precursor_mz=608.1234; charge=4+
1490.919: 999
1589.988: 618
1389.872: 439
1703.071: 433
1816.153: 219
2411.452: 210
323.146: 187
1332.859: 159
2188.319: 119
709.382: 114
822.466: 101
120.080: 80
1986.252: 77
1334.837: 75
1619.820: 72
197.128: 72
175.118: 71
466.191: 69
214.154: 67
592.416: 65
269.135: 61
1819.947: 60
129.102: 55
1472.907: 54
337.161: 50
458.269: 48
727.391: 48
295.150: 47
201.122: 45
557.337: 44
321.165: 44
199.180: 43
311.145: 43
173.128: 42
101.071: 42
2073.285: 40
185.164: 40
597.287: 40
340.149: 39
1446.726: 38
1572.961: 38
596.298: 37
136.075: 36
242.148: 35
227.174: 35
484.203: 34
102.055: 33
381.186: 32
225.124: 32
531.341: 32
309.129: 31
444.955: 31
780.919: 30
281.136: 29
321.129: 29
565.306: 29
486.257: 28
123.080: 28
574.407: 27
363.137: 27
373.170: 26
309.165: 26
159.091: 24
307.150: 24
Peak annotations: 101.071 (a1), 173.128 (int(VT-CO)), 175.118 (y1), 197.128 (int(VP)), 199.180 (int(LL-CO)), 201.122 (int(VT)), 214.154 (a2), 225.124 (b2-NH3), 227.174 (int(LL)), 242.148 (b2), 340.149 (b3-NH3), 373.170 (int(LDSG)), 444.955 (y11³⁺), 484.203 (b5-NH3), 596.298 (b6-H2O), 597.287 (b6-NH3), 709.382 (b7-H2O), 727.391 (b7), 822.466 (b8-H2O), 1332.859 (y11), 1389.872 (y12), 1472.907 (y13-H2O), 1490.919 (y13), 1572.961 (y14-NH3), 1589.988 (y14), 1703.071 (y15), 1816.153 (y16), 1986.252 (y18), 2073.285 (y19), 2188.319 (y20)
Proposed peptide: QLDSGLLLVTGPLVINRVPLRR
Estimated confidence: 90%
Next best: none in contention
PTMs: none | Monoisotopic mass: 2428.4642 Da | Mass error: +0.1 ppm | Backbone bonds with an ion: 10 of 21 | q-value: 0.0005 | Neutral mass: 2428.464 Da

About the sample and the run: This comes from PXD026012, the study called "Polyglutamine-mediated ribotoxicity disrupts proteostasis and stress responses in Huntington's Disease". The study's record names Homo sapiens and Mus musculus. Sample conditions: method: HCD, Orbitrap MS/MS peak list (MaxQuant). The proteins had been digested by trypsin. Where isotope peaks gave a fragment's charge, it was converted to its singly charged m/z.